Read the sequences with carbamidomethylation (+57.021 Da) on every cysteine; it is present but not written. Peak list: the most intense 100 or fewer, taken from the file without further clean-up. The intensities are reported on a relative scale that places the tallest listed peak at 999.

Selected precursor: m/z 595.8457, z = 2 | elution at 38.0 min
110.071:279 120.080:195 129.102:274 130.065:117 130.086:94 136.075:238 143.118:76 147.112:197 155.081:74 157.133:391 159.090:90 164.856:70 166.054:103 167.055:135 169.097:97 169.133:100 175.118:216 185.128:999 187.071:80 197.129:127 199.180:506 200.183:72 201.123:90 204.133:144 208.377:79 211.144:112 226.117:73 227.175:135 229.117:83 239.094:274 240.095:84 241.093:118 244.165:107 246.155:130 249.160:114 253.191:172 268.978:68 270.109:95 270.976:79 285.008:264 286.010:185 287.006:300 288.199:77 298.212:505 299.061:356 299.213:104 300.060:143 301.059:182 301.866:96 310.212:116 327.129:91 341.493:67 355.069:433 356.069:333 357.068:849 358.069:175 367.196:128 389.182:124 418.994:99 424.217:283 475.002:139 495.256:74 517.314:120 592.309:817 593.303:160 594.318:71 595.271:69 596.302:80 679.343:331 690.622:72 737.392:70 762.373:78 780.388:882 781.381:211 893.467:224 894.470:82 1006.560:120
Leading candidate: LALITSPAGYGK
Reliability: 99%
Mods: none; Elemental formula: C55H91N13O16; Calculated mass: 1189.6707 Da; Intensity explained: 46%; Bonds covered: 10 of 11; Stretches of unproven order: L1-A2
Annotation: b2 185.128; y8 780.388; y6 592.309; internal LI-CO 199.180; b3 298.212; a2 157.133; y7 679.343; y4 424.217; y1-H2O 129.102; Y immonium 136.075; y9 893.467; y1 147.112; y2 204.133; internal LI 227.175; y3 367.196; internal PAGY 389.182; y10 1006.560; b3 isotope 299.213; internal PA 169.097; y1-NH3 130.086; y9 isotope 894.470; y8-H2O 762.373; y5 495.256; internal PAG 226.117; internal LI-CO isotope 200.183

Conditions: Digested with trypsin. Data were collected with HCD fragmentation on Q Exactive.